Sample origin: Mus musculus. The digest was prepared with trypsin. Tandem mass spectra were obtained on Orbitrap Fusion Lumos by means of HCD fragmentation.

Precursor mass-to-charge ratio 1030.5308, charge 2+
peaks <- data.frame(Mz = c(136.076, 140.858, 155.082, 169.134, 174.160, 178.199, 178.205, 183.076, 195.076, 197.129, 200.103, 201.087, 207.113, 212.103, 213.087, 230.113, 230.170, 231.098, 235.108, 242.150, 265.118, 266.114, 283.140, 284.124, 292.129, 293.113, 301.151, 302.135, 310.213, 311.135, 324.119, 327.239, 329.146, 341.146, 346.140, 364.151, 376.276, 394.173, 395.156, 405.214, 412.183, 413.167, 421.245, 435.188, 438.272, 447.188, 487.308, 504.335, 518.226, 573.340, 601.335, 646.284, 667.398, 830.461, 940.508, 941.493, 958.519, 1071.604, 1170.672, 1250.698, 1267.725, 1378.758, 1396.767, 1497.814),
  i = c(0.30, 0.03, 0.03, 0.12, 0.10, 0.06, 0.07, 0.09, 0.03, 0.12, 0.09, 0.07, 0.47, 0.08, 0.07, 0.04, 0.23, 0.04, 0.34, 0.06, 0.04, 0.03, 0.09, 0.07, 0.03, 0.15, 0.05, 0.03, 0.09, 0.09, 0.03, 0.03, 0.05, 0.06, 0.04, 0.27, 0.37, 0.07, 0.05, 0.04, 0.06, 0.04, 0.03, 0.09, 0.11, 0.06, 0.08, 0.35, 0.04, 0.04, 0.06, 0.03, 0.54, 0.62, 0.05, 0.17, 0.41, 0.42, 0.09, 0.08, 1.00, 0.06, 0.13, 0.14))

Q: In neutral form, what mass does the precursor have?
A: With 1.00728 as the proton mass, (m/z − 1.00728) × 2 = 2059.047 Da.

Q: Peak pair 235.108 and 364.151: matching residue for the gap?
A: The gap comes to 129.043. The residue that fits is glutamate (E), residue mass 129.043.

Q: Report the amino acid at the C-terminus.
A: Lysine (K).

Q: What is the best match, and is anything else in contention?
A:
* AYEAQTEPVLQYYQK(+229.16) [99%]

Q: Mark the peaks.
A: 1267.725 y8+, 830.461 y4+, 667.398 y3+, 207.113 a2+, 1071.604 y6+, 958.519 y5+, 376.276 y1+, 504.335 y2+, 235.108 b2+, 136.076 immonium Y, 364.151 b3+, 230.170 cleaved tag, 941.493 y5-NH3+, 293.113 internal YE, 1497.814 y10+, 1396.767 y9+, 169.134 internal PV-CO, 197.129 internal PV, 438.272 internal PVLQ, 183.076 internal EA-H2O, 311.135 internal EAQ-H2O, 200.103 internal AQ, 435.188 b4+, 283.140 internal AQT-H2O, 1170.672 y7+, 310.213 internal PVL, 212.103 internal QT-H2O, 487.308 y2-NH3+, 1250.698 y8-NH3+, 213.087 internal TE-H2O, 201.087 internal EA, 242.150 internal LQ, 601.335 internal PVLQY, 1378.758 y9-H2O+, 301.151 internal AQT, 329.146 internal EAQ, 265.118 internal YE-CO, 405.214 internal LQY, 230.113 internal QT, 346.140 b3-H2O+, 231.098 internal TE, 646.284 b6-H2O+, 292.129 internal QY

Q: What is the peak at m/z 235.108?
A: The m/z 235.108 peak is b2+, meaning the first 2 residues (AY), charge 1+.

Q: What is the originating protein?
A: GTP:AMP phosphotransferase AK3, mitochondrial (Ak3, Q9WTP7), residues 175 to 189.